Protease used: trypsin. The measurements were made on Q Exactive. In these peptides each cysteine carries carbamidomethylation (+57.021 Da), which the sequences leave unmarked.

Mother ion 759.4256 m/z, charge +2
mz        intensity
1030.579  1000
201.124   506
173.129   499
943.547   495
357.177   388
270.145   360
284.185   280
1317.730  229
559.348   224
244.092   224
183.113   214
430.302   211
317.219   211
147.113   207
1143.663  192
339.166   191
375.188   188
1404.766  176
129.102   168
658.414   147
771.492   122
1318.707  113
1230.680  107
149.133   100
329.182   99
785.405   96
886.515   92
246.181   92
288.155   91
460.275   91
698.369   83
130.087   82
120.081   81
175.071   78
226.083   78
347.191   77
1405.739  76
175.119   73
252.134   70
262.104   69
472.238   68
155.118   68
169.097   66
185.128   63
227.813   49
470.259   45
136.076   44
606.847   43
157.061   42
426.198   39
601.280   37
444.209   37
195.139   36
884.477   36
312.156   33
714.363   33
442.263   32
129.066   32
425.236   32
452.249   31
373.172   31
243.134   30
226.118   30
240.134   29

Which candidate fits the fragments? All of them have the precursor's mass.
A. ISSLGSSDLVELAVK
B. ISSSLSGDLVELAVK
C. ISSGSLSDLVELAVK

Candidate B, ISSSLSGDLVELAVK. Matching the b and y ions to the spectrum gives 13 for A, 15 for B and 13 for C.

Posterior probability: 0.99
Identified fragments:
1030.579,y10
201.124,b2
173.129,a2
943.547,y9
357.177,b4-H2O
270.145,b3-H2O
1317.730,y13
559.348,y5
244.092,int(SSS-H2O)
183.113,b2-H2O
430.302,y4
317.219,y3
147.113,y1
1143.663,y11
375.188,b4
1404.766,y14
129.102,y1-H2O
658.414,y6
771.492,y7
246.181,y2
288.155,b3
130.087,y1-NH3
175.071,int(SS)
347.191,a4
262.104,int(SSS)
185.128,int(LA)
470.259,b5-H2O
606.847,y12-H2O^2+
157.061,int(SS-H2O)
373.172,int(LSGD)
243.134,int(EL)